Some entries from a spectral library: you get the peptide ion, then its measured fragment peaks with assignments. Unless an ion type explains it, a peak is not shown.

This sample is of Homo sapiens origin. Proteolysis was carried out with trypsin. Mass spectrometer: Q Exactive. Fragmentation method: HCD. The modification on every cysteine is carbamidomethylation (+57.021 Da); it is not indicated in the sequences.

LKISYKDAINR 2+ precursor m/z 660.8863
136.076 248 imm Y
175.119 186 y1
201.124 39 int IS
225.161 35 b2-NH3
242.186 427 b2
289.162 46 y2
337.259 85 b3-H2O
355.270 245 b3
358.707 37 y6²⁺
440.238 46 y7²⁺
442.305 36 b4
473.283 358 y4
483.754 127 y8²⁺
531.294 35 y9-H2O²⁺
540.296 534 y9²⁺
588.309 267 y5
595.835 32 y10-NH3²⁺
604.343 314 y10²⁺
605.364 33 b5
651.885 51 p-H2O²⁺
652.376 83 p-NH3²⁺
716.404 255 y6
879.469 282 y7
948.495 45 y8-H2O
949.473 61 y8-NH3
966.500 999 y8
1062.558 49 y9-NH3
1079.585 717 y9
Match confidence: 99%

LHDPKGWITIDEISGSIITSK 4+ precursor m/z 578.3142
159.091 84 imm W
173.128 163 int IS-CO
187.143 146 int IT-CO
197.128 117 int IT-H2O
201.122 160 int IS
215.138 141 int IT
223.154 86 a2
229.117 85 int ID
234.144 203 y2
245.074 153 int DE
251.149 517 b2
317.182 74 y3-H2O
330.165 108 int TID
335.191 440 y3
345.175 86 int ISGS
366.176 344 b3
448.275 441 y4
515.775 140 b9-H2O²⁺
524.780 169 b9²⁺
561.359 155 y5
572.317 94 b10-H2O²⁺
581.326 75 b10²⁺
638.835 387 b11²⁺
648.393 190 y6
694.348 78 b12-H2O²⁺
703.355 348 b12²⁺
705.413 476 y7
774.431 159 y8-H2O
792.444 999 y8
834.431 90 b7
947.503 132 b8
1048.550 101 b9
Match confidence: 99%

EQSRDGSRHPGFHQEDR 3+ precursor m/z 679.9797
175.119 445 y1
240.096 24 b2-H2O
290.145 273 y2
449.709 25 b8-H2O²⁺
458.714 153 b8²⁺
493.226 173 y8²⁺
501.241 24 b4
518.733 24 b9-NH3²⁺
527.242 72 b9²⁺
547.246 23 y4
552.747 36 y9-H2O²⁺
561.757 53 y9²⁺
594.277 20 y15³⁺
616.266 180 b5
631.289 39 y10-NH3²⁺
636.964 149 y16³⁺
673.975 555 p-H2O³⁺
674.306 999 p-NH3³⁺
684.301 44 y5
703.324 19 y12-NH3²⁺
711.832 226 y12²⁺
746.343 41 b13²⁺
769.347 50 y13²⁺
810.374 40 b14²⁺
831.373 18 y6
865.888 38 b15-H2O²⁺
866.385 65 b15-NH3²⁺
874.893 232 b15²⁺
882.395 61 y15-NH3²⁺
888.389 40 y7
899.402 36 b8-NH3
916.423 41 b8
923.404 73 b16-H2O²⁺
923.896 106 b16-NH3²⁺
932.407 433 b16²⁺
985.446 166 y8
1036.456 55 b9-NH3
1122.506 75 y9
Match confidence: 99%

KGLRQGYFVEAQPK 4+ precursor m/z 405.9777
120.081 948 imm F
129.102 624 y1-H2O
130.086 83 y1-NH3
136.076 295 imm Y
147.113 219 y1
200.102 71 int AQ
201.124 120 int VE-CO
226.155 192 y2-H2O
229.118 53 int VE
244.165 999 y2
320.696 59 b6²⁺
354.213 69 y3-H2O
355.196 118 y3-NH3
393.716 118 b7-NH3²⁺
402.230 458 b7²⁺
443.261 209 y4
467.255 75 b8-NH3²⁺
475.764 571 b8²⁺
525.300 130 b9²⁺
554.294 274 y5-H2O
572.303 478 y5
640.389 57 b6
671.373 51 y6
775.458 77 a7
803.451 215 b7
950.517 97 b8
Match confidence: 99%

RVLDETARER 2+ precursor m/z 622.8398
86.097 221 imm L/I
112.087 55 imm R-NH3
157.108 74 y1-H2O
175.119 397 y1
286.151 37 y2-H2O
484.287 270 b4
535.782 117 b9²⁺
544.788 386 y9²⁺
613.328 70 b5
613.832 838 p-H2O²⁺
614.330 999 p-NH3²⁺
743.375 46 y6-H2O
744.367 38 y6-NH3
761.388 129 y6
941.514 80 b8
1053.529 37 b9-NH3
1070.549 67 b9
Match confidence: 99%

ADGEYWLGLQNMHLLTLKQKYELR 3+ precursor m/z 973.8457
244.092 102 b3
288.203 134 y2
302.099 80 int DGE
345.140 59 a4
350.137 147 int GEY
355.121 70 b4-H2O
373.134 138 b4
465.162 40 int DGEY
508.206 95 a5
518.190 50 b5-H2O
536.204 112 b5
580.309 67 y4
704.270 37 b6-H2O
708.406 57 y5
722.280 107 b6
771.464 81 y12²⁺
835.352 79 b7
836.474 103 y6
894.002 94 y14²⁺
949.525 118 y15-NH3²⁺
958.039 109 y15²⁺
964.561 102 y7
1014.580 130 y16²⁺
1034.573 117 y17-NH3²⁺
1043.086 999 y17²⁺
1091.118 56 y18-NH3²⁺
1099.630 581 y18²⁺
1170.605 35 b20²⁺
1178.688 157 y9
1184.152 66 y19-NH3²⁺
1192.669 377 y19²⁺
1274.206 172 y20²⁺
1291.773 168 y10
1404.867 102 y11
1541.915 113 y12
Match confidence: 99%